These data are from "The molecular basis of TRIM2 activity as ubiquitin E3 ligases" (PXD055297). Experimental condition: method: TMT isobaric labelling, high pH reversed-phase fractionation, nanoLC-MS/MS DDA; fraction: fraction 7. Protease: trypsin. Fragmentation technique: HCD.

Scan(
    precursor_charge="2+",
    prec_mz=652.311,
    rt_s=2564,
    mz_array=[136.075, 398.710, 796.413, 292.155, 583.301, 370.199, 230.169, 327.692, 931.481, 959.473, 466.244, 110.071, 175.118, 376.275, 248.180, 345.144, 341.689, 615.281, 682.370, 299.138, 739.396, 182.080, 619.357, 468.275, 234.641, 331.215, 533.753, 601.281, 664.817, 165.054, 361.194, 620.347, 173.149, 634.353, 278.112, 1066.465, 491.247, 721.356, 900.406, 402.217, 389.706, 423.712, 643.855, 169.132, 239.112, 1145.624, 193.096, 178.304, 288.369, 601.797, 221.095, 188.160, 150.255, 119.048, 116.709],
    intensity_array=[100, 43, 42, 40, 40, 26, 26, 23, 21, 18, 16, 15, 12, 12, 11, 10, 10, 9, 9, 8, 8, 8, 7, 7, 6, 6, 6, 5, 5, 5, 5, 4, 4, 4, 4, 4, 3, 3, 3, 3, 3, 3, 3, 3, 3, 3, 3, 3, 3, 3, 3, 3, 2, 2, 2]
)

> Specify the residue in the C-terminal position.
Tyrosine (Y).

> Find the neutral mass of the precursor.
Neutral mass: 1302.607 Da; formula: (m/z − 1.00728) × 2.

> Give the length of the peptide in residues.
Peptide length = 9 residues.

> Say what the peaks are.
y1 182.080; y2 345.144; b1 331.215; b2 468.275; b3 583.301; b4 682.370; b4++ 341.689; b5 739.396; b5++ 370.199; b6 796.413; b6++ 398.710; b7 959.473; b5-H2O++ 361.194; b6-H2O++ 389.706; a7 931.481; internal-GGY 278.112; immonium H 110.071; immonium Y 136.075; whole tag 230.169

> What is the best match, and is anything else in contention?
[TMT6plex]-THDVGGYYY, probability 99%